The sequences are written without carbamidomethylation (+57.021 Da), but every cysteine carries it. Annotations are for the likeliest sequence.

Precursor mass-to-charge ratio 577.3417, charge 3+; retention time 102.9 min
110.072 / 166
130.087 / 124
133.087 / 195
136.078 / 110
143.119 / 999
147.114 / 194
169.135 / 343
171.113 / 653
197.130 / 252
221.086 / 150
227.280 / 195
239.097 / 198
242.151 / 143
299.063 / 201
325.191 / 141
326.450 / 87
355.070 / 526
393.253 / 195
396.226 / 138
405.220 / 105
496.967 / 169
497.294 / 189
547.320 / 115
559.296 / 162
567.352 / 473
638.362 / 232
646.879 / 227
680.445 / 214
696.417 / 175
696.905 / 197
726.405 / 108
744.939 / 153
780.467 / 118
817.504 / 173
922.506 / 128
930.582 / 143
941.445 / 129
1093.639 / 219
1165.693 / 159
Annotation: 110.072 H immonium, 130.087 y1-NH3+, 136.078 Y immonium, 143.119 a2+, 147.114 y1+, 169.135 internal PV-CO, 171.113 b2+, 197.130 internal PV, 242.151 b3+, 325.191 internal PVQ, 396.226 internal APVQ, 547.320 y9++, 567.352 y5+, 638.362 y11-NH3++, 646.879 y11++, 680.445 y6+, 696.417 y12++, 744.939 y13++, 780.467 y14++, 817.504 y7+, 930.582 y8+, 1093.639 y9+
Plausible peptides:
1. GLAPVQAYLHIPD(-18.01)IIK, fairly high
Modified residues: dehydration on D13
Precursor error: +6.1 ppm
Share of listed intensity explained: 64%
Bonds covered: 10 of 15
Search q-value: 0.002
From protein: Pyruvate carboxylase, mitochondrial (PC, P11498)
Protein positions: 89-104
Residues the ladder does not order: G1-L2, Q6-A7, P12-I15

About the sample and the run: Sampled organism(s): Homo sapiens. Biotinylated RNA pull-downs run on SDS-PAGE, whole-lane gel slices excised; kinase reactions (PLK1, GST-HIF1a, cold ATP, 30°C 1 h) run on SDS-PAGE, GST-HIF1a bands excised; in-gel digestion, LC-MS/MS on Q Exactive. Sample conditions: material: RNA pull-down eluate; treatment: bait: biotinylated antisense HILPS RNA (control). The enzyme used for digestion was trypsin. Which instrument and fragmentation? Q Exactive and HCD.